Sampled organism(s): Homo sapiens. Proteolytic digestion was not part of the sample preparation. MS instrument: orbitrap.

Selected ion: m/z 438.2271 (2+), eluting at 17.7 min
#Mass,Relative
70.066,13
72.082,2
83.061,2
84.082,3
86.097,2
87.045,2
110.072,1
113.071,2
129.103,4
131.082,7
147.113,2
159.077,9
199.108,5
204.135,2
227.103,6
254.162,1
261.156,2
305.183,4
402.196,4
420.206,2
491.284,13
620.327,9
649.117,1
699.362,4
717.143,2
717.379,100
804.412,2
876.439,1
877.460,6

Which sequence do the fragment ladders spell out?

Charge 2+ and m/z 438.2271 put the neutral mass of the precursor at 874.440 Da.

The y ions, taken from the C-terminus, build up from water plus a proton (19.018):
y1 147.113: +128.095 = K
y2 204.135: +57.022 = G
y3 305.183: +101.048 = T
y5 491.284: +186.101 = possibly S + V (order not shown)
y6 620.327: +129.043 = E
y7 717.379: +97.052 = P
y8 804.412: +87.033 = S
Gap from the last y ion to MH+: 71.03 = A

Reading, N- to C-terminus: ASPE(186.101 Da)TGK (unresolved stretches are given as masses).

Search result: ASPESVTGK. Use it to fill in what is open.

186.101: SV, 186.100 by calculation
Total: 874.440 Da calculated, 874.440 Da from the precursor.

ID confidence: 99%
Peak labels:
| m/z | ion |
|---|---|
| 70.066 | immonium P |
| 72.082 | immonium V |
| 84.082 | immonium K-NH3 |
| 129.103 | y1-H2O |
| 131.082 | a2 |
| 147.113 | y1 |
| 159.077 | b2 |
| 199.108 | int. PE-CO |
| 204.135 | y2 |
| 227.103 | int. PE |
| 305.183 | y3 |
| 491.284 | y5 |
| 620.327 | y6 |
| 717.379 | y7 |
| 804.412 | y8 |